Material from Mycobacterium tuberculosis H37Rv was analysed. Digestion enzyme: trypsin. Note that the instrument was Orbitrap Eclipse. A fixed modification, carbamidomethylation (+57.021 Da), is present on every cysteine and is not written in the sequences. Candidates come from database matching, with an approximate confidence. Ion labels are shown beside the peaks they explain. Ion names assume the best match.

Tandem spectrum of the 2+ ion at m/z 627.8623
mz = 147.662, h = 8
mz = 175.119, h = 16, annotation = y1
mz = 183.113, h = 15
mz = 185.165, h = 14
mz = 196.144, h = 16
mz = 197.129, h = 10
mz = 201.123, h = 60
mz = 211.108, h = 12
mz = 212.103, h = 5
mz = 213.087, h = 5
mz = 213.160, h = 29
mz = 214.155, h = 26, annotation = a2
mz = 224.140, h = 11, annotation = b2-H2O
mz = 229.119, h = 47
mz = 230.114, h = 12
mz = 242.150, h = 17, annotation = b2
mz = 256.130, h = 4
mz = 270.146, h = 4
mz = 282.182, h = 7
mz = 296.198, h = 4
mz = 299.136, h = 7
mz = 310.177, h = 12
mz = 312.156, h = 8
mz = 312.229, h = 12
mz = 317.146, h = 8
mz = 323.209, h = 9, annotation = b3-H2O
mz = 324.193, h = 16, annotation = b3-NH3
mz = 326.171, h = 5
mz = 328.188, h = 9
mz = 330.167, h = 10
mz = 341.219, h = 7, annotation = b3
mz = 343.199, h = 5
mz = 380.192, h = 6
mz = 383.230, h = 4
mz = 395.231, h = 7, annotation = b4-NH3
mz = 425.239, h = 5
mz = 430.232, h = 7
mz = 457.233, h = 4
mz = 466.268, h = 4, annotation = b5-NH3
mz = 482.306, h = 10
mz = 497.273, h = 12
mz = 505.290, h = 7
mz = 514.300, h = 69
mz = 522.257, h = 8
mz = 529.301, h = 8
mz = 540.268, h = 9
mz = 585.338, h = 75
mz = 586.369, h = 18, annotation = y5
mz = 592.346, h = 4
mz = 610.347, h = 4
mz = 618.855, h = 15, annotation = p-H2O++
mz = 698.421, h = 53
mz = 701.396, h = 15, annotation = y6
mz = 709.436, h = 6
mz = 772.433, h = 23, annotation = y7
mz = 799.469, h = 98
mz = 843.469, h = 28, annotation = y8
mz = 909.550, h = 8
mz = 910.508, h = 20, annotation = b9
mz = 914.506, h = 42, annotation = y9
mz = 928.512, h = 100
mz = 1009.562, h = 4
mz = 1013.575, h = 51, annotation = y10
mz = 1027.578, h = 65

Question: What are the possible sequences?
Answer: QIVAAADLQAVR (0.99)
Looks chimeric with: EVVETLAPIER (2+, m/z 628.35): 229.119 (b2), 328.188 (b3), 457.233 (b4), 514.300 (y4), 585.338 (y5), 698.421 (y6), 799.469 (y7), 928.512 (y8), 1027.578 (y9)